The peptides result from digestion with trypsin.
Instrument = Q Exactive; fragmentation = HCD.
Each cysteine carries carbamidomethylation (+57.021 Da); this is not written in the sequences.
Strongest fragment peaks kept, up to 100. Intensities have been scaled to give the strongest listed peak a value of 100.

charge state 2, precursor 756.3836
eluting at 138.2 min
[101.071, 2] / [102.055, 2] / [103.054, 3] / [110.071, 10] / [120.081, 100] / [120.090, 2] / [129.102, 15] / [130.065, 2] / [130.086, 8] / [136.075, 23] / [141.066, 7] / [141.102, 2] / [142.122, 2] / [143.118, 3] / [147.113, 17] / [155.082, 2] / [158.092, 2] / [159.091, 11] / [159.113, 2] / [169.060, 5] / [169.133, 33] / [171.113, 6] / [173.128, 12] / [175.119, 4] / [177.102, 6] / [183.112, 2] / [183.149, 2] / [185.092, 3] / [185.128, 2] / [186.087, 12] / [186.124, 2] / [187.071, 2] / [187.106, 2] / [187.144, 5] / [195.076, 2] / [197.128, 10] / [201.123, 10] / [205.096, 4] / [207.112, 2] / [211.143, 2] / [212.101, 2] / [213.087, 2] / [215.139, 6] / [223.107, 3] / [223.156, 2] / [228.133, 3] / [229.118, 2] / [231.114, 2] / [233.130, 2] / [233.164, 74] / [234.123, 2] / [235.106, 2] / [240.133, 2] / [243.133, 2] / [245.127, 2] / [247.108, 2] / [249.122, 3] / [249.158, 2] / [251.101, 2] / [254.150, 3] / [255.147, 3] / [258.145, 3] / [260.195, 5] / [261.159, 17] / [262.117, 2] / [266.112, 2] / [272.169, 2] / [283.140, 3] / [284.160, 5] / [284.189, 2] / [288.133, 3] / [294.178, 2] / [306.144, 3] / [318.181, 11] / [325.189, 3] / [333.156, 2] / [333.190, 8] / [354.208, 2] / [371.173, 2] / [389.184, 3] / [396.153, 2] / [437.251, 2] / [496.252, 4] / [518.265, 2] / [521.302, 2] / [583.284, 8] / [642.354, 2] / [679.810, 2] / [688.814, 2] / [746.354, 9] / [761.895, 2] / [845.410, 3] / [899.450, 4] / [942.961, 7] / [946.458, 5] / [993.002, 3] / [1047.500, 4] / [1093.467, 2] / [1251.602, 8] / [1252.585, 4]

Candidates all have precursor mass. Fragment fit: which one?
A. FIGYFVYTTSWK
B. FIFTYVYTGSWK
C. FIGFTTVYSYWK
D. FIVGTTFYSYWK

C; FIGFTTVYSYWK. The matched b and y ions number 5 for A, 4 for B, 11 for C and 7 for D.

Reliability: very strong, 99%
Fragment annotation:
120.081,imm(F)
233.164,a2
136.075,imm(Y)
147.113,y1
261.159,b2
129.102,y1-H2O
173.128,internal-TV-CO
159.091,imm(W)
318.181,b3
201.123,internal-TV
746.354,y5
130.086,y1-NH3
1251.602,y10
583.284,y4
333.190,y2
177.102,internal-GF-CO
171.113,internal-IG
946.458,y7
496.252,y3
205.096,internal-GF
1047.500,y8
288.133,internal-GFT-H2O
845.410,y6
306.144,internal-GFT
143.118,internal-IG-CO
249.122,internal-FT
223.107,internal-YS-CO
183.112,internal-TV-H2O
251.101,internal-YS